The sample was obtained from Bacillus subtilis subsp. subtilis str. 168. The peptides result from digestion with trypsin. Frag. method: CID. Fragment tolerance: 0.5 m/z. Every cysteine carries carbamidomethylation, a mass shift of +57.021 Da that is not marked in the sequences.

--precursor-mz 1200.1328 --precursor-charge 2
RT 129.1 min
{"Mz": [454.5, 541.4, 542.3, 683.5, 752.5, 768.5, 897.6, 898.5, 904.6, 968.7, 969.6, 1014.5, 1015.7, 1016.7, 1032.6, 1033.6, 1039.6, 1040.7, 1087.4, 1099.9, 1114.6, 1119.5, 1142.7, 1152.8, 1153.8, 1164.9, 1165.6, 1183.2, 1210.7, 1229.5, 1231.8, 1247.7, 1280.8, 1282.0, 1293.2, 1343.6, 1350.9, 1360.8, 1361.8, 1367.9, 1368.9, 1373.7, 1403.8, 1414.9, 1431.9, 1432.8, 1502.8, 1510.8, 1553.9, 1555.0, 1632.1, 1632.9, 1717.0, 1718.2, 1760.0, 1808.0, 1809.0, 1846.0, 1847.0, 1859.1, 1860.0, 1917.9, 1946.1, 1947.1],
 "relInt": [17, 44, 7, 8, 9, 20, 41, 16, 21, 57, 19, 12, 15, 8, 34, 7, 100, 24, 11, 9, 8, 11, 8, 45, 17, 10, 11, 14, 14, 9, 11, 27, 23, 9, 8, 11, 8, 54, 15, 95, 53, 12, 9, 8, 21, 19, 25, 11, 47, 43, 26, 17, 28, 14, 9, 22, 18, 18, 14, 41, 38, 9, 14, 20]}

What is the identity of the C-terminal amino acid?
Lysine, K.

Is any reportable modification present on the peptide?
No, none.

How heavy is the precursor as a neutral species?
2398.251 Da, obtained as 2 × (m/z − 1.00728).

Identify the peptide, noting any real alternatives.
LLQQAEYWSQIAAEQVSPLPK (99%)

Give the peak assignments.
454.5 = y4, 541.4 = y5, 768.5 = y7, 897.6 = y8, 968.7 = y9, 1039.6 = y10, 1152.8 = y11, 1280.8 = y12, 1367.9 = y13, 1553.9 = y14, 1717.0 = y15, 1846.0 = y16, 1087.4 = y19^2+, 683.5 = b6, 1032.6 = b8, 1119.5 = b9, 1247.7 = b10, 1360.8 = b11, 1431.9 = b12, 1502.8 = b13, 1760.0 = b15, 1859.1 = b16, 1946.1 = b17, 1350.9 = y13-17, 1015.7 = b8-17, 1414.9 = b12-17, 1403.8 = a12, 542.3 = y5 iso1, 898.5 = y8 iso1, 969.6 = y9 iso1, 1016.7 = b8-17 iso1, 1033.6 = b8 iso1, 1040.7 = y10 iso1, 1153.8 = y11 iso1, 1282.0 = y12 iso1, 1361.8 = b11 iso1, 1368.9 = y13 iso1, 1432.8 = b12 iso1, 1555.0 = y14 iso1, 1718.2 = y15 iso1, 1847.0 = y16 iso1, 1860.0 = b16 iso1, 1947.1 = b17 iso1

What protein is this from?
Surfactin synthase subunit 2 (srfAB, Q04747), residues 3305 to 3325.